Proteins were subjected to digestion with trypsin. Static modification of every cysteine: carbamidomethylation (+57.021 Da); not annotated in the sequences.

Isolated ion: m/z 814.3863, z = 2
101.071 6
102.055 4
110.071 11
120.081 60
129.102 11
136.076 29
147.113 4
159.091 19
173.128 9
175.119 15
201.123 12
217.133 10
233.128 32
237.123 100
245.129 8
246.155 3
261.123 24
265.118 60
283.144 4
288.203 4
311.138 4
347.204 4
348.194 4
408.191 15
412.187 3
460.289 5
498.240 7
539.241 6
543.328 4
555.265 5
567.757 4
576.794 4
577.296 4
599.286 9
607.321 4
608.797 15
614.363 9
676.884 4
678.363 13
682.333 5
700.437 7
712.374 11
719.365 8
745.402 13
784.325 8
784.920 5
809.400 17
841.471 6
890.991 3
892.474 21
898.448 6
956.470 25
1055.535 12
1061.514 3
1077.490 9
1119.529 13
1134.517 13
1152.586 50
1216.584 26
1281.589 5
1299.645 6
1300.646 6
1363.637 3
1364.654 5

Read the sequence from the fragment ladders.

Precursor m/z 814.3863 at 2+ works out to 1626.758 Da neutral mass.

From a start of water plus a proton (19.018), the y ions read from the C-terminal end:
y1 175.119: +156.101 = R
y2 246.155: +71.036 = A
y3 347.204: +101.049 = T
y4 460.289: +113.085 = L/I
y5 607.321: +147.032 = M(+15.99)
y6 678.363: +71.042 = A
y7 809.400: +131.037 = M
y8 956.470: +147.070 = F
y9 1119.529: +163.059 = Y
y10 1216.584: +97.055 = P
y11 1363.637: +147.053 = F
MH+ exceeds the last y ion by 264.13, corresponding to perhaps T + Y (order unknown)

For the b series, read from the N-terminus and start from a proton (1.007):
b2 265.118: +264.111 = perhaps T + Y (order unknown)
b3 412.187: +147.069 = F

Together the steps give <264.111>FPYFMAM[Oxidation]LTAR, with each open stretch written as its mass. Mass does not tell L from I, so L stands for either.

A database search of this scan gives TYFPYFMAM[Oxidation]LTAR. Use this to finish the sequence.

TY weighs 264.111, for the gap of 264.111.
Its calculated mass is 1626.757 Da, and the precursor gives 1626.758.

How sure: 99%
Peak annotations: 175.119 (y(1) +R), 246.155 (y(2) +A), 347.204 (y(3) +T), 460.289 (y(4) +L), 607.321 (y(5) +M[Oxidation]), 678.363 (y(6) +A), 809.400 (y(7) +M), 956.470 (y(8) +F), 1119.529 (y(9) +Y), 1216.584 (y(10) +P), 608.797 (y(10)++), 1363.637 (y(11) +F), 682.333 (y(11)++), 265.118 (b(2) +TY), 412.187 (b(3) +F), 543.328 (y(5)-CH4SO), 614.363 (y(6)-CH4SO), 745.402 (y(7)-CH4SO), 892.474 (y(8)-CH4SO), 1055.535 (y(9)-CH4SO), 1152.586 (y(10)-CH4SO), 576.794 (y(10)-CH4SO++), 237.123 (a(2)), 217.133 (int. FP-CO), 233.128 (int. PY-CO), 245.129 (int. FP), 261.123 (int. PY), 283.144 (int. YF-CO), 311.138 (int. YF), 408.191 (int. YFP), 120.081 (immonium F), 136.076 (immonium Y), 577.296 (y(10)-CH4SO++ iso1)